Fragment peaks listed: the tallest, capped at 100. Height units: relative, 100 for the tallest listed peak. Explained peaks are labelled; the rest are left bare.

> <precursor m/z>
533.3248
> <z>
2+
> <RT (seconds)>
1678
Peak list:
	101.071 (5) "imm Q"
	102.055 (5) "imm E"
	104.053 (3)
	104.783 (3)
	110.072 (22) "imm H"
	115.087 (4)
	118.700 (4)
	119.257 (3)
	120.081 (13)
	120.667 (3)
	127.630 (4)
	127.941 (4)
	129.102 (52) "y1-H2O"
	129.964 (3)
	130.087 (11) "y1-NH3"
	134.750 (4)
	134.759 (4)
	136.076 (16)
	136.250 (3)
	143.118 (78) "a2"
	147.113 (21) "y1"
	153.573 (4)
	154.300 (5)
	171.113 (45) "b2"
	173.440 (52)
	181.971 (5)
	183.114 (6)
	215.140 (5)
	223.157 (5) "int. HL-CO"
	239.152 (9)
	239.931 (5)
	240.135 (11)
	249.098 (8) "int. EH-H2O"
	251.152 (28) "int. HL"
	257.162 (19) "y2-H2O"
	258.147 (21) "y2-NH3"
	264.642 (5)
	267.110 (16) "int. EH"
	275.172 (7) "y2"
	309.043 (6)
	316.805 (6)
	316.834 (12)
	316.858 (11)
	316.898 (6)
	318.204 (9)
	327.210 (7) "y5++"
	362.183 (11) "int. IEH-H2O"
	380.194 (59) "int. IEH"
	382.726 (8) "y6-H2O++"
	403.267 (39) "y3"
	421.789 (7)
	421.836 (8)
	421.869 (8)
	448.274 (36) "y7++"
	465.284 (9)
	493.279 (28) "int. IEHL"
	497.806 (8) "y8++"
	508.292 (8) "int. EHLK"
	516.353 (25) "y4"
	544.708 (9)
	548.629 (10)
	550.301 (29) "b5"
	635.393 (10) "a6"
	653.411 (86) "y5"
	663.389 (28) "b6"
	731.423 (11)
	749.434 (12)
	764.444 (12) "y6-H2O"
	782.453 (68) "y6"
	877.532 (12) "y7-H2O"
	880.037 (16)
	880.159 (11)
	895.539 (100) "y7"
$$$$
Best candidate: AVIEHLKQK
Reliability: 99%
Other candidates: none close
Theoretical neutral mass: 1064.6342 Da | Precursor error: +0.8 ppm | Matched intensity: 74% | Bond coverage: 8 of 8 | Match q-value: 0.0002 | Precursor neutral mass: 1064.635 Da

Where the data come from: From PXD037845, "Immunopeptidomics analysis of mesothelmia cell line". The sample was taken from Homo sapiens. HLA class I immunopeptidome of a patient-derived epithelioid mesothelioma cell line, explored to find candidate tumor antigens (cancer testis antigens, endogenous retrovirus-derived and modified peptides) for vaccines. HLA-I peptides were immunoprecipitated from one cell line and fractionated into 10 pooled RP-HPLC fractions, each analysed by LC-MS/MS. Enzyme field: none; sample not digested. Instrument: Orbitrap Fusion.